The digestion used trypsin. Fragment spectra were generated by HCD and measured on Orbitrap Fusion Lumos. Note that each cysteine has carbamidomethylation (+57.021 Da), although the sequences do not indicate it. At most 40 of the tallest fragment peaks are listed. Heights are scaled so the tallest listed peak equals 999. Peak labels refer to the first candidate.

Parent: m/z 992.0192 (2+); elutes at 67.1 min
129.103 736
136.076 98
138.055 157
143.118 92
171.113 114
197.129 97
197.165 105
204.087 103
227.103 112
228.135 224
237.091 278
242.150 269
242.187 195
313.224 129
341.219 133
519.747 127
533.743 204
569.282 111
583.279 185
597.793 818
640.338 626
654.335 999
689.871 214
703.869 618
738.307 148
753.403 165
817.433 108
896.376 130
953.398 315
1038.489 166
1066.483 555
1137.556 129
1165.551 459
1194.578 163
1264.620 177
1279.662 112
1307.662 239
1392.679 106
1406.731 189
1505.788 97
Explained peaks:
mz,ion
143.118,int(GL-CO)
171.113,int(GL)
227.103,int(PE)
228.135,int(VAG)
237.091,y2
242.150,int(AGL)
242.187,b2
341.219,int(AGLV)
569.282,b11^2+
597.793,b12^2+
654.335,b13^2+
703.869,b14^2+
753.403,b15^2+
817.433,b17^2+
1137.556,b11
1194.578,b12
1279.662,a13
1307.662,b13
1406.731,b14
1505.788,b15
Best hit: KLPETGTHDSAGLVVAGLMS - 0.90
PTMs: none | Elemental formula: C85H143N23O29S | Mass error: +4.8 ppm | Intensity explained: 52% | Backbone bonds with an ion: 8 of 19